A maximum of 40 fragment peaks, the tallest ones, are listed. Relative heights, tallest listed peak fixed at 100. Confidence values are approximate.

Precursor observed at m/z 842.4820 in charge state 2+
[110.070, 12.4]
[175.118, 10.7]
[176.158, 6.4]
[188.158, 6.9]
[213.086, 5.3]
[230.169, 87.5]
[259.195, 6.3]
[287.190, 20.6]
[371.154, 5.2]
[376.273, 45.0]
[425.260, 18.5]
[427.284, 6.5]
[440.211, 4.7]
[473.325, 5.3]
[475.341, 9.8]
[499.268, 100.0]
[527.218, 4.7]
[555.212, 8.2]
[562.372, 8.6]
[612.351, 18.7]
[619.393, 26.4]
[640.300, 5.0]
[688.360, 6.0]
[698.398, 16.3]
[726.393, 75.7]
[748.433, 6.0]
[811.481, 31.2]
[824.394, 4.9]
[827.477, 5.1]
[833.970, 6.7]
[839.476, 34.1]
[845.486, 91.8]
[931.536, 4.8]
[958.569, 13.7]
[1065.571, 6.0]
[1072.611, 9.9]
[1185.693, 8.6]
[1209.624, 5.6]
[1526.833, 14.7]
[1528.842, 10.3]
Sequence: [+229.1629]-GPDINLPEGSVK[+229.1629]
Confidence: 0.99
Mods: a TMT 6/10/11-plex tag on the N-terminus and a TMT 6/10/11-plex tag on K12 | Precursor mass error: -6.8 ppm | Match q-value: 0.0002
Assignments:
[110.070, 12.4] <?>
[175.118, 10.7] <?>
[176.158, 6.4] <?>
[188.158, 6.9] <?>
[213.086, 5.3] <PD internal>
[230.169, 87.5] <cleaved tag>
[259.195, 6.3] <a1>
[287.190, 20.6] <b1>
[371.154, 5.2] <PEGS internal>
[376.273, 45.0] <y1>
[425.260, 18.5] <?>
[427.284, 6.5] <?>
[440.211, 4.7] <PDIN internal>
[473.325, 5.3] <?>
[475.341, 9.8] <y2>
[499.268, 100.0] <b3>
[527.218, 4.7] <?>
[555.212, 8.2] <?>
[562.372, 8.6] <y3>
[612.351, 18.7] <b4>
[619.393, 26.4] <y4>
[640.300, 5.0] <?>
[688.360, 6.0] <?>
[698.398, 16.3] <a5>
[726.393, 75.7] <b5>
[748.433, 6.0] <y5>
[811.481, 31.2] <a6>
[824.394, 4.9] <?>
[827.477, 5.1] <y6-H2O>
[833.970, 6.7] <p-NH3^2>
[839.476, 34.1] <b6>
[845.486, 91.8] <y6>
[931.536, 4.8] <?>
[958.569, 13.7] <y7>
[1065.571, 6.0] <b8>
[1072.611, 9.9] <y8>
[1185.693, 8.6] <y9>
[1209.624, 5.6] <b10>
[1526.833, 14.7] <?>
[1528.842, 10.3] <?>

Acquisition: Protease for the digest: trypsin. The peptide ions were fragmented by HCD.